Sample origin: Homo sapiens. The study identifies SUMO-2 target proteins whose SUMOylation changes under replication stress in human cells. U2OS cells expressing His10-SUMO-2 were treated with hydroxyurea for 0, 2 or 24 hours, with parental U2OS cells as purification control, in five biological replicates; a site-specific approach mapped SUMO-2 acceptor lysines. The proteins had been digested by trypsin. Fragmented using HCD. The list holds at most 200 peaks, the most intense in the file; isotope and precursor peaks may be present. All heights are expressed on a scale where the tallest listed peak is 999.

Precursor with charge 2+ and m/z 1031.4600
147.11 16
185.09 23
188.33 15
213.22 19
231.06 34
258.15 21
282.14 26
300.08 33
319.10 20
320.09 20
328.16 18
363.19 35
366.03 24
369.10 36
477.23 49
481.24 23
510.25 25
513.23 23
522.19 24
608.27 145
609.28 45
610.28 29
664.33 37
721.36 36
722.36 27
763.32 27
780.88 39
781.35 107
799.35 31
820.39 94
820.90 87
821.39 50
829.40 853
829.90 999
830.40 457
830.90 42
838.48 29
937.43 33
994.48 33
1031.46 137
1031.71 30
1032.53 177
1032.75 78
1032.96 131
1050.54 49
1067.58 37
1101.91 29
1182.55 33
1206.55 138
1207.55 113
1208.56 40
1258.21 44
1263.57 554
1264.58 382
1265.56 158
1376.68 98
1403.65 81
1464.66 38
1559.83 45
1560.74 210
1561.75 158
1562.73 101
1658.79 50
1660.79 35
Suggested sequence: DDSSPPSLGPDC(+57.02)LIMNSEK (confidence 99%)
PTMs: carbamidomethylation on C12
Molecular formula: C84H136N22O34S2
Calculated mass: 2060.9031 Da
Precursor error: +1.2 ppm
Explained intensity: 74%
From protein: PR domain zinc finger protein 2 (PRDM2, Q13029)
Position in protein: 444-462
Measured neutral mass: 2060.905 Da
Residues the ladder does not order: P6-L8, P10-D11, C12-L13, S17-E18
Assignments:
y(1)+	147.11
y(3)+	363.19
y(4)+	477.23
y(5)+	608.27
y(6)+	721.36
y(8)+	994.48
y(10)+	1206.55
y(11)+	1263.57
y(14)+	1560.74
y(14)++	780.88
y(15)++	829.40
b(2)+	231.06
b(8)+	799.35
y(2)-H2O+	258.15
y(15)-H2O++	820.39
b(3)-H2O+	300.08
b(8)-H2O+	781.35
precursor++	1031.46
int. SP	185.09
int. SPP	282.14
y(5)+ 13C	609.28
y(5)+ 13C2	610.28
y(6)+ 13C	722.36
y(15)++ 13C	829.90
y(15)++ 13C2	830.40
y(15)++ 13C3	830.90
y(10)+ 13C	1207.55
y(10)+ 13C2	1208.56
y(11)+ 13C	1264.58
y(14)+ 13C	1561.75